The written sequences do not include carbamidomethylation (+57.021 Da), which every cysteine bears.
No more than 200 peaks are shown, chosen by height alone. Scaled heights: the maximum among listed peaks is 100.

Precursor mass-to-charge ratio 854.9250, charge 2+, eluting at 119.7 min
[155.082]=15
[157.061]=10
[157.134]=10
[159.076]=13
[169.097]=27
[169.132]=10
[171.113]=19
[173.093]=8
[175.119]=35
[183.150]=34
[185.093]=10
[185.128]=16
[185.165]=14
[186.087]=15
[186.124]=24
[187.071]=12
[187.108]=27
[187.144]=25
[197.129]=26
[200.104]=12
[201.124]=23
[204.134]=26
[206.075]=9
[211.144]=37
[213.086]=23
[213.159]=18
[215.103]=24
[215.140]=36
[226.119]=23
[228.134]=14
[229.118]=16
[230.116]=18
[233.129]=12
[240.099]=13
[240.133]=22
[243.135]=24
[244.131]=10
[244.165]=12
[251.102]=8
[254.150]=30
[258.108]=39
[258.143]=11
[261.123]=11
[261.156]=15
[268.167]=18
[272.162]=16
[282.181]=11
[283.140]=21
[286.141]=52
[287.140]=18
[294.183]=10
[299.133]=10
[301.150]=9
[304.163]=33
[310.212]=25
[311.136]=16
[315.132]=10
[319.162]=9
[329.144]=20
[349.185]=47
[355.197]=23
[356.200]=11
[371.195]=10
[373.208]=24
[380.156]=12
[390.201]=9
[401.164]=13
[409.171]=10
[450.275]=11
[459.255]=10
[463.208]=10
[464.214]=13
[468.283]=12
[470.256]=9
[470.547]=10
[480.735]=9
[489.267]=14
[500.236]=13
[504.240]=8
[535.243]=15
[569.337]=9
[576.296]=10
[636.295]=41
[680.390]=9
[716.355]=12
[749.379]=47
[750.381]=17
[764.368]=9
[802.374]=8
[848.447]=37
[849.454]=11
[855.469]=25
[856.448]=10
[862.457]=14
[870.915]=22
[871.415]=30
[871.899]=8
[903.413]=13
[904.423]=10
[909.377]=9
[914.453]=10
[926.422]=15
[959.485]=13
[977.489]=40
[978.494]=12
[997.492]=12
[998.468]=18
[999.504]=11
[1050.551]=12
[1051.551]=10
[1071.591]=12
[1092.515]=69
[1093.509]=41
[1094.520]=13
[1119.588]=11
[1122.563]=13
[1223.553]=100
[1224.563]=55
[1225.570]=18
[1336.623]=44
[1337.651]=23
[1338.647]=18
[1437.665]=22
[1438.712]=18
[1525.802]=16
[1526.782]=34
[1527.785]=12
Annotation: y1 (175.12) | y3 (349.19) | y4 (464.21) | y5 (535.24) | y6 (636.30) | y7 (749.38) | y8 (848.45) | y9 (977.49) | y10 (1092.52) | y11 (1223.55) | y12 (1336.62) | b2 (159.08) | b3 (272.16) | b4 (373.21) | y9-H2O (959.49) | y9-NH3++ (480.74) | b3-H2O (254.15) | b4-H2O (355.20) | b5-H2O (468.28) | a3 (244.17) | b4-H2O iso1 (356.20) | y7 iso1 (750.38) | y8 iso1 (849.45) | y9 iso1 (978.49) | y10 iso1 (1093.51) | y10 iso2 (1094.52) | y11 iso1 (1224.56) | y11 iso2 (1225.57)
Putative IDs:
#1 GTLTLMDEVLTADSSR, 99%
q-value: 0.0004
Protein match: Phosphoribosylaminoimidazole-succinocarboxamide synthase (purC, Q1LR36)
Organism: Cupriavidus metallidurans
Neutral mass: 1707.835 Da
Order not fixed by the main ion series: G1-T2

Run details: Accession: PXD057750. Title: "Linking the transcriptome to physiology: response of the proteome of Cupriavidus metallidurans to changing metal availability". The specimen is from Cupriavidus metallidurans CH34. Experimental condition: medium: Tris-buffered mineral salt medium with sodium gluconate. Proteins were digested with trypsin. MS2 spectra: HCD, acquired on Orbitrap Exploris 480.